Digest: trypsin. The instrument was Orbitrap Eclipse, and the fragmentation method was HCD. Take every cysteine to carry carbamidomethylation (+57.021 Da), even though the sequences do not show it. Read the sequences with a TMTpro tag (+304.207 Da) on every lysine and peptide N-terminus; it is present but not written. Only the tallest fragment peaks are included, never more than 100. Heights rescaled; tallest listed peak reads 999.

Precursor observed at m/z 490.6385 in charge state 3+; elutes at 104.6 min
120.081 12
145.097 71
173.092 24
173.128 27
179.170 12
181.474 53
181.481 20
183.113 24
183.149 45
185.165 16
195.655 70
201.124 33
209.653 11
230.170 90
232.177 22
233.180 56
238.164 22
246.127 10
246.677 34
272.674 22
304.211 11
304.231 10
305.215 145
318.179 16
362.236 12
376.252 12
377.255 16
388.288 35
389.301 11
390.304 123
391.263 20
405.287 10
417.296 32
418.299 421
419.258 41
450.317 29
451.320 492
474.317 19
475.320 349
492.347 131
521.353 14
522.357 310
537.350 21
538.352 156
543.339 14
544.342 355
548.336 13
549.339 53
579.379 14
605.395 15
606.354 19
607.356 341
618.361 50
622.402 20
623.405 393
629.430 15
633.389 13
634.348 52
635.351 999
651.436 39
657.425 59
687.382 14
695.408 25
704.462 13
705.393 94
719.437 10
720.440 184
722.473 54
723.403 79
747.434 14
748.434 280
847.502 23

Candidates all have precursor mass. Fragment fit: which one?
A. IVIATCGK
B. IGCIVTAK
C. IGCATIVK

Answer: B, IGCIVTAK.

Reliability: almost certain, 99%
Annotation:
| m/z | ion |
|---|---|
| 635.351 | b3 |
| 451.320 | y1 |
| 418.299 | b1 |
| 623.405 | y3 |
| 475.320 | b2 |
| 607.356 | a3 |
| 522.357 | y2 |
| 748.434 | b4 |
| 720.440 | a4 |
| 305.215 | whole tag |
| 390.304 | a1 |
| 145.097 | internal TA-CO |
| 722.473 | y4 |
| 201.124 | internal VT |
| 173.128 | internal VT-CO |
| 183.113 | internal VT-H2O |
| 173.092 | internal TA |
| 847.502 | b5 |
| 605.395 | y3-H2O |
| 704.462 | y4-H2O |